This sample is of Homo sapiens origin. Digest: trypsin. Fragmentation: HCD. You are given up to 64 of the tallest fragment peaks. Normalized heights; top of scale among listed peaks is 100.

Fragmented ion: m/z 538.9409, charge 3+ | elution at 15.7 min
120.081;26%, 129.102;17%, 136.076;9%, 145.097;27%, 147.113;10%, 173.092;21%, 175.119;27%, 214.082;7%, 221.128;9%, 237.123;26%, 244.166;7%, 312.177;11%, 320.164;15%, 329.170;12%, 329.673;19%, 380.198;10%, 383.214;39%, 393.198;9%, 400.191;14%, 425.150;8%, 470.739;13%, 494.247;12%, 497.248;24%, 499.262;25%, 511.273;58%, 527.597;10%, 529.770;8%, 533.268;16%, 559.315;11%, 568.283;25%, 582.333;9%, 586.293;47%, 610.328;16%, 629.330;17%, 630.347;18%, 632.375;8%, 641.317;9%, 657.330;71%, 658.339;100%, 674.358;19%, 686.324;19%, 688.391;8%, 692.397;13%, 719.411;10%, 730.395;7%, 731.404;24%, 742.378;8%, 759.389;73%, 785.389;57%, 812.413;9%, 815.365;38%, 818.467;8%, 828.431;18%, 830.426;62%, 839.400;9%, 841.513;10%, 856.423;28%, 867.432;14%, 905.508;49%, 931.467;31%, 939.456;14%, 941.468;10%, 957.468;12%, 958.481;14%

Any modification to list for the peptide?
Reportable modification: yes; carbamylation on the N-terminus.

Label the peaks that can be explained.
175.12 y1 +R, 312.18 y2 +H, 383.21 y3 +A, 511.27 y4 +Q, 658.34 y5 +F, 329.67 y5^2, 759.39 y6 +T, 380.20 y6^2, 830.43 y7 +A, 958.48 y8 +Q, 499.26 b4, 586.29 b5 +S, 657.33 b6 +A, 329.17 b6^2, 785.39 b7 +Q, 393.20 b7^2, 856.42 b8 +A, 957.47 b9 +T, 494.25 y4-NH3, 641.32 y5-NH3, 812.41 y7-H2O, 470.74 y8-H2O^2, 568.28 b5-H2O, 320.16 b6-H2O^2, 839.40 b8-NH3, 939.46 b9-H2O, 828.43 a8, 533.27 precursor-NH3^3, 145.10 internal AT-CO, 173.09 internal AT, 120.08 immonium F

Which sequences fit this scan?
1. (carb)-GRLESAQATFQAHR - 99%

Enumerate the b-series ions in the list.
b4, b5, b6, b7, b8 and b9.

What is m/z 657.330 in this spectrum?
m/z 657.330 is b6: the first 6 residues (GRLESA), charge 1+.